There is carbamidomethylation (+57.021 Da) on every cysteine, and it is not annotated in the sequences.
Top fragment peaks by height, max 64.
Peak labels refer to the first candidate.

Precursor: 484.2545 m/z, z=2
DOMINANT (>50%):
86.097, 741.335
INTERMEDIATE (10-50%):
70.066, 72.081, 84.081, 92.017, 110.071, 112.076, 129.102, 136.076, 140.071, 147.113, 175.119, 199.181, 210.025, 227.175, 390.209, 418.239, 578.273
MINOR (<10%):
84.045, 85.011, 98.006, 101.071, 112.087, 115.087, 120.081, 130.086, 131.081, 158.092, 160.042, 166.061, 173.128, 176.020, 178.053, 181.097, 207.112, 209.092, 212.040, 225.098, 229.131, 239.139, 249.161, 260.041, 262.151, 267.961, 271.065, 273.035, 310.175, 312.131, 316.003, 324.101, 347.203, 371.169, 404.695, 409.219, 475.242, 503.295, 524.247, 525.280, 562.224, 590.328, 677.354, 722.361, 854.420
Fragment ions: {"imm L/I": 86.10, "imm R-NH3": 112.09, "imm Y": 136.08, "y1-NH3": 158.09, "y1": 175.12, "a2": 199.18, "b2": 227.18, "y2-NH3": 229.13, "internal YC": 324.10, "y3": 347.20, "y6^2": 371.17, "y4": 418.24, "y5": 578.27, "b6": 722.36, "y6": 741.34, "y7": 854.42}
Match: IIYCATAR
Confidence in the match: very strong
PTMs: only the fixed ones
Formula: C42H70N12O12S
Monoisotopic mass: 966.4957 Da
Precursor mass error: -1.3 ppm
Backbone bonds with an ion: 7 of 7
Residues whose order the peaks leave open: none

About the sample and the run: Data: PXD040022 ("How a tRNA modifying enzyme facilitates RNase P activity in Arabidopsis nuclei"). Sample species: Nicotiana benthamiana. Conditions of this sample: material: leaves; extract: immunoprecipitation. The digestion used trypsin. Measurements were performed with Q Exactive as the instrument.